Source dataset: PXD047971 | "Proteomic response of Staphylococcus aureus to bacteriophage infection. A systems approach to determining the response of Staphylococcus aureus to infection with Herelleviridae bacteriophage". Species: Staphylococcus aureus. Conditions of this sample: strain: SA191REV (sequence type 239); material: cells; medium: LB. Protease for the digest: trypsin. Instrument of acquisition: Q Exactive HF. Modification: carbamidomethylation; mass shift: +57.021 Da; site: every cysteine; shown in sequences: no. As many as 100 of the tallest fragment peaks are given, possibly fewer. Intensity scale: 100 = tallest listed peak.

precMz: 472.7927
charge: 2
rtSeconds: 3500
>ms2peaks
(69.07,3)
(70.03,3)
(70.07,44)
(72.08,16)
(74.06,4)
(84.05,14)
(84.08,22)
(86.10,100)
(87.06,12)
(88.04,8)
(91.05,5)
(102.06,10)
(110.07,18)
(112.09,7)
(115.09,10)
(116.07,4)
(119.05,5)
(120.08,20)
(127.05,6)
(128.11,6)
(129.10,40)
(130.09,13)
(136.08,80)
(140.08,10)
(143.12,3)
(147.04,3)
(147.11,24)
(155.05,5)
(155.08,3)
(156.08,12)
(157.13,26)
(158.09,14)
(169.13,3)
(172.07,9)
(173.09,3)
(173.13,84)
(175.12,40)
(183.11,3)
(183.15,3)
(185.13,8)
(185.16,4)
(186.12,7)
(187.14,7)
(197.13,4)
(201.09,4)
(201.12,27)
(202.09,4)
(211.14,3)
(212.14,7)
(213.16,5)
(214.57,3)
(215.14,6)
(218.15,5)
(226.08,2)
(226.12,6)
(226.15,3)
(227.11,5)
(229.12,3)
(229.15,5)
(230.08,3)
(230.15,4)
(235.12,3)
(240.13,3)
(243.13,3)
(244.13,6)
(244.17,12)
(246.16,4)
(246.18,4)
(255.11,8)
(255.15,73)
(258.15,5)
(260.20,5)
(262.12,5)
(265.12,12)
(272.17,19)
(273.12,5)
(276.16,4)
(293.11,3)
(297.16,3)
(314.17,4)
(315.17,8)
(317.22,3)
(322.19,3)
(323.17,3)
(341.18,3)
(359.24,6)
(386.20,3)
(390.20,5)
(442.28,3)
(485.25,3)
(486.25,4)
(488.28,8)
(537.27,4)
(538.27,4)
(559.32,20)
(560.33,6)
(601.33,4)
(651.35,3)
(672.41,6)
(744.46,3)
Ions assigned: 147.11 is y1 +K, 246.18 is y2 +V, 317.22 is y3 +A, 744.46 is y8, 201.12 is b2 +SI, 129.10 is y1-H2O, 130.09 is y1-NH3, 229.15 is y2-NH3, 183.11 is b2-H2O, 173.13 is a2, 244.17 is a3, 226.12 is int(ATA-H2O), 244.13 is int(ATA), 315.17 is int(ATAA), 72.08 is immonium V, 74.06 is immonium T, 84.08 is immonium K-NH3, 86.10 is immonium L/I
Possible sequences:
  SIAIATAAVK, probability 40%